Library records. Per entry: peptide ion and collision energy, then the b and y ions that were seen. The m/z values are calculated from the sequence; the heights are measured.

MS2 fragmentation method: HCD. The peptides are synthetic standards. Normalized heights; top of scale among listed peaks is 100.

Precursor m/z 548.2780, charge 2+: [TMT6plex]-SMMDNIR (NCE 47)
175.119 100 y1
288.203 12 y2
317.202 28 b1
402.246 53 y3
448.243 43 b2
517.273 5 y4
579.283 18 b3
648.313 4 y5
694.310 72 b4
779.354 3 y6
808.353 20 b5

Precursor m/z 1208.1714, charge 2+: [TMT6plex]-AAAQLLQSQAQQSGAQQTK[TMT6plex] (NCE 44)
301.207 46 b1
372.244 56 b2
376.276 21 y1
443.282 61 b3
477.323 19 y2
571.340 100 b4
605.382 10 y3
684.424 47 b5
733.441 6 y4
797.508 19 b6
804.478 3 y5
861.499 6 y6
925.567 10 b7
948.531 7 y7
1012.599 4 b8
1076.590 2 y8
1140.657 2 b9
1211.695 1 b10
1275.685 1 y10

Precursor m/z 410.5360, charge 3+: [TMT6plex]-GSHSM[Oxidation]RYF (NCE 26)
166.086 20 y1
256.145 100 b3²⁺
287.192 12 b1
299.661 32 b4²⁺
329.150 8 y2
360.163 4 y5²⁺
374.224 76 b2
451.229 16 b6²⁺
485.251 16 y3
511.283 28 b3
532.761 8 b7²⁺
598.315 4 b4
632.286 24 y4
719.318 92 y5

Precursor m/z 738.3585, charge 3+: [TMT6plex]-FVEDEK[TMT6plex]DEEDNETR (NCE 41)
175.119 67 y1
276.167 52 y2
377.239 60 b1
405.209 7 y3
476.307 23 b2
519.252 100 y4
603.842 9 b6²⁺
605.350 22 b3
634.279 18 y5
661.356 29 b7²⁺
682.828 5 y9²⁺
720.377 54 b4
725.877 11 b8²⁺
747.349 14 y10²⁺
763.322 15 y6
790.398 7 b9²⁺
804.863 3 y11²⁺
847.912 24 b10²⁺
849.419 13 b5
869.384 4 y12²⁺
892.364 36 y7
904.933 7 b11²⁺
918.918 5 y13²⁺
969.454 3 b12²⁺
1007.391 9 y8
1019.978 7 b13²⁺

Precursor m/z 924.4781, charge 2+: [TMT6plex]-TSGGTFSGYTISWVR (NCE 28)
175.119 1 y1
274.187 1 y2
331.218 1 b1
418.250 1 b2
460.267 1 y3
475.271 1 b3
532.293 1 b4
547.299 1 y4
633.341 1 b5
660.383 1 y5
761.430 1 y6
780.409 1 b6
867.441 1 b7
924.462 100 b8
981.515 1 y8
1068.547 1 y9
1087.526 1 b9
1188.573 1 b10
1215.616 1 y10
1301.657 1 b11
1373.685 1 y12
1430.706 1 y13
1517.738 1 y14
1673.837 1 b14

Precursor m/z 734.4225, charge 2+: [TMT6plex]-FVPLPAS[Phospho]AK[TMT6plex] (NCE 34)
376.276 15 y1
377.239 78 b1
391.704 3 y5²⁺
447.313 17 y2
476.307 100 b2
546.307 1 y8²⁺
573.360 5 b3
686.444 28 b4
782.401 2 y5
854.534 2 b6
992.538 3 y7

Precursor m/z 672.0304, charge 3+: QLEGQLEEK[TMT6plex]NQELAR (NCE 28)
175.119 25 y1
242.150 12 b2
544.325 25 y7²⁺
608.846 50 y8²⁺
673.367 100 y9²⁺
729.909 88 y10²⁺
793.939 12 y11²⁺
822.449 75 y12²⁺
886.971 100 y13²⁺

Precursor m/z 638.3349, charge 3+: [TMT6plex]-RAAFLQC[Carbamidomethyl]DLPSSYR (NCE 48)
175.119 100 y1
193.639 25 b1²⁺
229.158 12 b2²⁺
264.676 20 b3²⁺
305.153 2 y5²⁺
338.182 5 y2
386.271 25 b1
394.753 22 b5²⁺
425.214 17 y3
457.308 8 b2
458.782 27 b6²⁺
512.246 37 y4
528.346 24 b3
538.797 4 b7²⁺
596.311 43 b8²⁺
609.299 72 y5
675.414 39 b4
722.383 39 y6
788.498 18 b5
837.410 6 y7
916.557 6 b6
997.441 5 y8
1191.614 7 b8

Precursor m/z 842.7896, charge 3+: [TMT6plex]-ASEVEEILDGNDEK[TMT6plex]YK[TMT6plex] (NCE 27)
301.207 7 b1
376.276 8 y1
388.239 2 b2
448.802 10 y3²⁺
513.323 45 y4²⁺
517.282 6 b3
539.339 4 y2
570.837 3 y5²⁺
616.350 5 b4
627.858 2 y6²⁺
656.369 100 y7²⁺
713.883 8 y8²⁺
745.393 6 b5
770.425 7 y9²⁺
826.967 8 y10²⁺
874.436 10 b6
891.488 8 y11²⁺
896.597 1 y3
956.009 6 y12²⁺
987.520 6 b7
994.515 6 b14²⁺
1005.543 6 y13²⁺
1070.065 2 y14²⁺
1113.581 8 y15²⁺
1215.631 28 b9
1311.731 2 y7
1386.695 2 b11
1426.758 2 y8
1501.722 8 b12
1630.765 2 b13

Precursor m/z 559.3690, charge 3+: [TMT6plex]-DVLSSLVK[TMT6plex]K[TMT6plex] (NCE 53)
345.197 100 b1
376.276 27 y1
444.266 36 b2
557.350 21 b3
644.382 13 b4
731.414 13 b5
733.534 4 y2
832.602 1 y3
844.498 5 b6
943.566 1 b7
1032.718 1 y5

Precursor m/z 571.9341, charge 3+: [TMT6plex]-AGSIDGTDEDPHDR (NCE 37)
175.119 19 y1
214.106 6 y3²⁺
262.632 30 y4²⁺
290.146 9 y2
301.207 4 b1
320.146 2 y5²⁺
358.229 6 b2
384.667 1 y6²⁺
427.205 12 y3
442.181 2 y7²⁺
445.261 50 b3
492.704 1 y8²⁺
521.215 1 y9²⁺
524.258 100 y4
558.345 29 b4
639.284 9 y5
673.372 34 b5
730.393 21 b6
768.327 9 y6
831.441 4 b7
883.354 13 y7
946.468 9 b8
984.402 2 y8
1041.423 4 y9
1075.510 1 b9
1156.450 3 y10
1190.537 5 b10

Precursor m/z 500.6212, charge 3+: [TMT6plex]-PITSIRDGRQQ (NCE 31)
147.076 8 y1
275.135 3 y2
380.196 2 y6²⁺
436.738 5 y7²⁺
440.307 20 b2
449.290 20 b6²⁺
488.258 64 y4
506.803 100 b7²⁺
530.778 3 y9²⁺
535.314 3 b8²⁺
541.355 13 b3
587.320 5 y10²⁺
603.284 26 y5
613.364 15 b9²⁺
628.387 28 b4
677.394 2 b10²⁺
741.471 5 b5

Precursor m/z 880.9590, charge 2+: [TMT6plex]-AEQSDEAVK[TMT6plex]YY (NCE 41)
301.207 44 b1
345.145 2 y2
430.250 62 b2
558.308 36 b3
645.341 15 b4
702.402 40 y3
708.890 12 b9²⁺
760.367 100 b5
790.422 2 b10²⁺
801.471 16 y4
889.410 89 b6
960.447 80 b7
1001.551 13 y6
1059.516 31 b8
1116.578 6 y7
1203.609 6 y8
1331.668 3 y9